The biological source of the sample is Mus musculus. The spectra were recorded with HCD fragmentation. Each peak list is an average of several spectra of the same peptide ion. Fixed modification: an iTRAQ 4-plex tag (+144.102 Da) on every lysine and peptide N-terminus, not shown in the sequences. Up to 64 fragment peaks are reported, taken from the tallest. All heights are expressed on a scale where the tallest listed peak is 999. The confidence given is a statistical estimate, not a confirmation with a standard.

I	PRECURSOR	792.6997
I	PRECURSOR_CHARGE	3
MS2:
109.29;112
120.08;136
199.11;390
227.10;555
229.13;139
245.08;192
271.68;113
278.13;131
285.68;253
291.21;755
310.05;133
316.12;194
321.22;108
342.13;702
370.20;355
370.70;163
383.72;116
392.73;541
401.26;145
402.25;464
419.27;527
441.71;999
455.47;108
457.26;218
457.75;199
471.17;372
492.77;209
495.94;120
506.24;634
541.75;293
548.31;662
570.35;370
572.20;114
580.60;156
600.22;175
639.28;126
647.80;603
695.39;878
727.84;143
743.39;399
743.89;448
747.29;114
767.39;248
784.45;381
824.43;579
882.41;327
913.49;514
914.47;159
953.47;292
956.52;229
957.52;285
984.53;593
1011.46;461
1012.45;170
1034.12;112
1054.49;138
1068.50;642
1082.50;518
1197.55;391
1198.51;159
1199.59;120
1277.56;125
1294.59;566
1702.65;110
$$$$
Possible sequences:
1) RSS[Phospho]LVDEAPEDEEFEQK [0.65]
2) RS[Phospho]SLVDEAPEDEEFEQK [0.30]
Protein's organism: Mus musculus
Peak annotations for the first candidate: 291.21 = y1, 419.27 = y2, 548.31 = y3, 695.39 = y4, 824.43 = y5, 953.47 = y6, 1068.50 = y7, 1197.55 = y8, 1294.59 = y9, 647.80 = y9^2+, 278.13 = b3^2+, 767.39 = b5, 882.41 = b6, 441.71 = b6^2+, 1011.46 = b7, 506.24 = b7^2+, 1082.50 = b8, 541.75 = b8^2+, 401.26 = y2-H2O, 402.25 = y2-NH3, 1277.56 = y9-NH3, 639.28 = y9-NH3^2+, 457.26 = b3-H3PO4, 229.13 = b3-H3PO4^2+, 570.35 = b4-H3PO4, 285.68 = b4-H3PO4^2+, 784.45 = b6-H3PO4, 392.73 = b6-H3PO4^2+, 913.49 = b7-H3PO4, 984.53 = b8-H3PO4, 492.77 = b8-H3PO4^2+, 199.11 = int PE-CO, 227.10 = int PE, 245.08 = int DE, 316.12 = int DEA, 342.13 = int PED, 471.17 = int PEDE, 600.22 = int PEDEE, 747.29 = int PEDEEF, 120.08 = Imm-F, 1012.45 = b7 M+1